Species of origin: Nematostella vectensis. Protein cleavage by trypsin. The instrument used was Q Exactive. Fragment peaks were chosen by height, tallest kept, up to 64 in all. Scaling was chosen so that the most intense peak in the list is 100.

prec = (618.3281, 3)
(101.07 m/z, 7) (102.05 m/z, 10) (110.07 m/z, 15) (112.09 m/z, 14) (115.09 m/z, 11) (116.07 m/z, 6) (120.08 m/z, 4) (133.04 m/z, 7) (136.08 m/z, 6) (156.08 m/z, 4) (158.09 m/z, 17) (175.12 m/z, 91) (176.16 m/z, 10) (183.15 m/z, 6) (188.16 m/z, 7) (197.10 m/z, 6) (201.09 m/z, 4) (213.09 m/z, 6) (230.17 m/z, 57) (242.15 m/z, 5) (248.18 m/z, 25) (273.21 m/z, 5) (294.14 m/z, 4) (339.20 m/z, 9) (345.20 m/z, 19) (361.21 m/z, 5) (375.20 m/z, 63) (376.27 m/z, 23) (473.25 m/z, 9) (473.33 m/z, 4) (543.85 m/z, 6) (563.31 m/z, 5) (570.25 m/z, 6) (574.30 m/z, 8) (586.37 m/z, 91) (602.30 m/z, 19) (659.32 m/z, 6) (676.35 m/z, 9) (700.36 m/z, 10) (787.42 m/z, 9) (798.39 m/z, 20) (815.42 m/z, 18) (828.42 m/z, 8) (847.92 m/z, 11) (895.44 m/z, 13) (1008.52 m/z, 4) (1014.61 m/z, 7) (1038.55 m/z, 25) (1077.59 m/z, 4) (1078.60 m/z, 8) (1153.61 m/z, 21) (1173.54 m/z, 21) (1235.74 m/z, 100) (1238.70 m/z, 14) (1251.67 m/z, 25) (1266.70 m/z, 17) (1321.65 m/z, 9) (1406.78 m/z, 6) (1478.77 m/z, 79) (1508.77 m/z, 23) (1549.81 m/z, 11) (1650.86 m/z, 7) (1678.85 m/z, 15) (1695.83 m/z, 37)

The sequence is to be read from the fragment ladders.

The neutral mass is 1851.962 Da for the 3+ precursor at m/z 618.3281.

y series, C-terminal end first, starting from the mass of water plus a proton (19.018):
y1 175.12: +156.10 = R
y3 375.20: +200.08 = a gap that fits A + E (order open)
y 700.36: +325.16 = a stretch that the mass alone does not identify
y 828.42: +128.06 = Q
y 1038.55: +210.13 = a gap that fits L/I + P (order open)
y 1251.67: +213.12 = a gap that fits G + R, or N + V (order open)
y 1508.77: +257.10 = a gap that fits A + W, or C(+57.02) + P, or E + Q (order open)
The whole peptide (MH+) lies 344.20 above the last y ion, matching D with the terminal +229.16

The b series is read from the N-terminus and starts from a proton (1.007):
b1 345.20: +344.19 = D with the terminal +229.16
b2 473.25: +128.05 = Q
b3 602.30: +129.05 = E
b4 659.32: +57.02 = G
b5 815.42: +156.10 = R
b 1153.61: +338.19 = a stretch that the mass alone does not identify
b 1266.70: +113.09 = L/I
b 1478.77: +212.07 = a gap that fits D + P (order open)
b 1549.81: +71.04 = A
b 1678.85: +129.04 = E
What is left from the last b ion to MH+ less water: 156.11 = R

Together the steps give (tmt)-DQEGR[210.13]QL[212.07]AER, with each open stretch written as its mass. Mass does not tell L from I, so L stands for either.

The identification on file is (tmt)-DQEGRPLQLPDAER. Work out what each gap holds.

Gap 210.13 -> PL (210.137)
Gap 212.07 -> PD (212.080)
Its calculated mass is 1851.964 Da, and the precursor gives 1851.962.

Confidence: 0.99
Peak assignments: 101.07 [imm(Q)] | 102.05 [imm(E)] | 112.09 [imm(R-NH3)] | 158.09 [y1-NH3] | 175.12 [y1] | 201.09 [int. AE] | 213.09 [int. PD] | 230.17 [tag ion] | 242.15 [int. LQ] | 294.14 [y5++] | 339.20 [int. PLQ] | 345.20 [b1] | 375.20 [y3] | 473.25 [b2] | 570.25 [y5-NH3] | 574.30 [a3] | 602.30 [b3] | 659.32 [b4] | 700.36 [y6] | 787.42 [a5] | 798.39 [b5-NH3] | 815.42 [b5] | 828.42 [y7] | 895.44 [b6-NH3] | 1008.52 [b7-NH3] | 1038.55 [y9] | 1153.61 [b8] | 1238.70 [a9] | 1251.67 [y11] | 1266.70 [b9] | 1478.77 [b11] | 1508.77 [y13] | 1549.81 [b12] | 1650.86 [a13] | 1678.85 [b13]